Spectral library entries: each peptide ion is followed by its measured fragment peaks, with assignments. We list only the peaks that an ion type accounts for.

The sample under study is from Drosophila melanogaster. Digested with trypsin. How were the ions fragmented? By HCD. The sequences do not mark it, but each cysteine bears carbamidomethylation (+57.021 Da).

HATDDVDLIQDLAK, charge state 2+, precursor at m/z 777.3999
-----
- 110.0721;753 imm. H
- 129.1029;311 y_1-H2O
- 130.0870;111 y_1-NH3
- 147.1135;279 y_1
- 181.1092;368 a_2
- 209.1043;999 b_2
- 218.1508;199 y_2
- 244.0937;95 int(QD)
- 331.2361;129 y_3
- 357.1780;111 int(IQD)
- 446.2629;109 y_4
- 540.2065;84 b_5
- 574.3234;125 y_5
- 687.4042;83 y_6
- 754.3038;174 b_7
- 768.3909;85 precursor-H2O++
- 800.4880;109 y_7
- 867.3877;260 b_8
- 915.5195;99 y_8
- 980.4742;163 b_9
- 1223.5543;110 b_11
- 1244.6381;97 y_11
- 1345.6887;301 y_12
- 1416.7279;140 y_13
-----
Est. probability: 99%